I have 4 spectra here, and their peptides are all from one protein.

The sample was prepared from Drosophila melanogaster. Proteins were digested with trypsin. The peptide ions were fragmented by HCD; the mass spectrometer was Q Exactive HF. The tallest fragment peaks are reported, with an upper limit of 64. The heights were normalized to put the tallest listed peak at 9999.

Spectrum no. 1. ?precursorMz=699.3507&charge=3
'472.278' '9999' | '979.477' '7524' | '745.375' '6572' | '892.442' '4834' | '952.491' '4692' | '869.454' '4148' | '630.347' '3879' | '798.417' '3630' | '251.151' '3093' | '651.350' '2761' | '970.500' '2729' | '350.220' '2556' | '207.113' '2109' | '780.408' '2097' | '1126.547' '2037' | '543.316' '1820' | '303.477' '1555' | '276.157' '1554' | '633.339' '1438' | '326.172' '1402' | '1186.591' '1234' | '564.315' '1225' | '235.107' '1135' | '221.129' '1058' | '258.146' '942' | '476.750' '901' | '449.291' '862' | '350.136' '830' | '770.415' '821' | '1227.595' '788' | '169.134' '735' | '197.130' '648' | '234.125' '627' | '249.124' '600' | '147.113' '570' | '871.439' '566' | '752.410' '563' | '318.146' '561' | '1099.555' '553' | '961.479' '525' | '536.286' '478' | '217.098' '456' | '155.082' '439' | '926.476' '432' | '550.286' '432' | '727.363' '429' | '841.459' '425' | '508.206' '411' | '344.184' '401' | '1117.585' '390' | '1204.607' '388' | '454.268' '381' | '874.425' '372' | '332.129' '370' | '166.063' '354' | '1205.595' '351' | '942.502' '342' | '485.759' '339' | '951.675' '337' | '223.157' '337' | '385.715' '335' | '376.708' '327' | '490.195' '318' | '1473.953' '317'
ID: LHVVDSFATFSFDSAPVEK (confident)
Assignments: 147.11 -> y1; 169.13 -> PV-CO internal; 197.13 -> PV internal; 207.11 -> SF-CO internal; 217.10 -> SF-H2O internal; 221.13 -> TF-CO internal; 223.16 -> a2; 235.11 -> SF internal; 249.12 -> TF internal; 251.15 -> b2; 258.15 -> y2-H2O; 276.16 -> y2; 326.17 -> PVE internal; 350.14 -> DSF internal; 350.22 -> b3; 449.29 -> b4; 454.27 -> y4-H2O; 472.28 -> y4; 476.75 -> b9-H2O++; 485.76 -> b9++; 543.32 -> y5; 550.29 -> b10-H2O++; 564.32 -> b5; 630.35 -> y6; 633.34 -> b6-H2O; 651.35 -> b6; 727.36 -> y7-H2O; 745.38 -> y7; 780.41 -> b7-H2O; 798.42 -> b7; 841.46 -> a8; 869.45 -> b8; 874.43 -> y8-H2O; 892.44 -> y8; 942.50 -> a9; 952.49 -> b9-H2O; 970.50 -> b9; 979.48 -> y9; 1099.56 -> b10-H2O; 1126.55 -> y10; 1186.59 -> b11-H2O; 1204.61 -> b11; 1227.60 -> y11

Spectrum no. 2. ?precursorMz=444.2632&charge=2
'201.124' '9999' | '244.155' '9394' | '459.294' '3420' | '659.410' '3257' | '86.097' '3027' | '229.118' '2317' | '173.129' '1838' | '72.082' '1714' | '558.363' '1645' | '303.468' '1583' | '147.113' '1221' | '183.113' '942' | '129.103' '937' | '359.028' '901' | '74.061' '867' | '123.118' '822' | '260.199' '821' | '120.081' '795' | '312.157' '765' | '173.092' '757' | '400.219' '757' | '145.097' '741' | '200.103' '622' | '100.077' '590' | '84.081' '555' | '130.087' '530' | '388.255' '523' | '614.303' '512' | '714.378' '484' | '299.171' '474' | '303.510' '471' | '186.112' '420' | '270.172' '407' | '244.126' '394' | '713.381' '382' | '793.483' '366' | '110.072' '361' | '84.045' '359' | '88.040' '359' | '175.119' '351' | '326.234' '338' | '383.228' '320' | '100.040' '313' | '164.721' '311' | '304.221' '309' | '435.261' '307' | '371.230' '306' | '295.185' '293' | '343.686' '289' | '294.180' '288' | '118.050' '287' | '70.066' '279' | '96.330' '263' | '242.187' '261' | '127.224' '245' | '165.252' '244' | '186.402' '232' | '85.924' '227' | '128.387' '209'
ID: DLTVAQLK (confident)
Assignments: 72.08 -> imm V; 74.06 -> imm T; 84.05 -> imm Q-NH3; 84.08 -> imm K-NH3; 86.10 -> imm L/I; 88.04 -> a1; 129.10 -> y1-H2O; 130.09 -> y1-NH3; 147.11 -> y1; 200.10 -> AQ internal; 201.12 -> a2; 229.12 -> b2; 242.19 -> y2-H2O; 260.20 -> y2; 299.17 -> VAQ internal; 312.16 -> b3-H2O; 371.23 -> y3-NH3; 388.26 -> y3; 400.22 -> TVAQ internal; 435.26 -> precursor-H2O++; 459.29 -> y4; 558.36 -> y5; 659.41 -> y6

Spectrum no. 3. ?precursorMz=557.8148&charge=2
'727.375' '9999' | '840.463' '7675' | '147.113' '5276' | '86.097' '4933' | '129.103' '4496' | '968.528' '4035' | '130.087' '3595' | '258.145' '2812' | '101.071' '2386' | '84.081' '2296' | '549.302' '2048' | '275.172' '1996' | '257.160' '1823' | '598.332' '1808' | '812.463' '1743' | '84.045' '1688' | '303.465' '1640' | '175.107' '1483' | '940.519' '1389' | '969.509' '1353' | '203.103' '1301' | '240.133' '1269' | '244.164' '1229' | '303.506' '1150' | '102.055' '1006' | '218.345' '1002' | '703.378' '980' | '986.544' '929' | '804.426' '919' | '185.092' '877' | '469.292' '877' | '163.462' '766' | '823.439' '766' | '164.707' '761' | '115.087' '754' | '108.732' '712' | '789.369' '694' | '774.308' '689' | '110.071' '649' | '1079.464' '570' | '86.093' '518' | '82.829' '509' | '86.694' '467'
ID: RLQAEEIQK (confident)
Assignments: 84.05 -> imm E-H2O; 84.08 -> imm K-NH3; 86.10 -> imm L/I; 101.07 -> imm Q; 102.06 -> imm E; 129.10 -> y1-H2O; 130.09 -> y1-NH3; 147.11 -> y1; 257.16 -> y2-H2O; 258.15 -> y2-NH3; 275.17 -> y2; 469.29 -> b4; 549.30 -> precursor-NH3++; 598.33 -> b5; 727.38 -> b6; 812.46 -> a7; 823.44 -> b7-NH3; 840.46 -> b7; 940.52 -> y8-H2O; 968.53 -> b8

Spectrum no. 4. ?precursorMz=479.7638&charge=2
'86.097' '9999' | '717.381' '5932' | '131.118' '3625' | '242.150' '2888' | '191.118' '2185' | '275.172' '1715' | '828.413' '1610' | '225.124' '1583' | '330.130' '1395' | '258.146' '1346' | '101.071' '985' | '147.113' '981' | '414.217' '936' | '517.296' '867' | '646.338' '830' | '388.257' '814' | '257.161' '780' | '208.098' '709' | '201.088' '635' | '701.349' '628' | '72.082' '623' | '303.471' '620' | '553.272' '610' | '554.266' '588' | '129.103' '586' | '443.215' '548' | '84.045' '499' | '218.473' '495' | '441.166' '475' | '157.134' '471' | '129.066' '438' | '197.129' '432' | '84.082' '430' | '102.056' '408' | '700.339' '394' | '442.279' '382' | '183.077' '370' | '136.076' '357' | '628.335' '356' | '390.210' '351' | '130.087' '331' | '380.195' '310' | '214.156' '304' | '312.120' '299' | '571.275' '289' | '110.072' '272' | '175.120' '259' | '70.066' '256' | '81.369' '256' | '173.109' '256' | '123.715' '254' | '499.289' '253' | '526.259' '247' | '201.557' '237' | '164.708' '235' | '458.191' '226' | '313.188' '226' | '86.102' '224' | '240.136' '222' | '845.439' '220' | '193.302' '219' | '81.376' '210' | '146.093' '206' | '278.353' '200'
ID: LQAEEIQK (confident)
Assignments: 84.05 -> imm E-H2O; 84.08 -> imm K-NH3; 86.10 -> imm L/I; 101.07 -> imm Q; 102.06 -> imm E; 129.10 -> y1-H2O; 130.09 -> y1-NH3; 147.11 -> y1; 183.08 -> AE-H2O internal; 201.09 -> AE internal; 214.16 -> a2; 225.12 -> b2-NH3; 242.15 -> b2; 257.16 -> y2-H2O; 258.15 -> y2-NH3; 275.17 -> y2; 312.12 -> AEE-H2O internal; 313.19 -> b3; 330.13 -> AEE internal; 388.26 -> y3; 414.22 -> y7-H2O++; 443.22 -> AEEI internal; 458.19 -> QAEE internal; 499.29 -> y4-H2O; 517.30 -> y4; 571.28 -> b5; 628.34 -> y5-H2O; 646.34 -> y5; 717.38 -> y6; 828.41 -> y7-NH3; 845.44 -> y7

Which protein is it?
LD45244p (Tbcb, Q7K1S6).

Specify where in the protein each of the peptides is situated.
DLTVAQLK (61-68), LHVVDSFATFSFDSAPVEK (114-132), RLQAEEIQK (172-180), LQAEEIQK (173-180).

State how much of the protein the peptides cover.
36 of 271 residues; coverage 13%.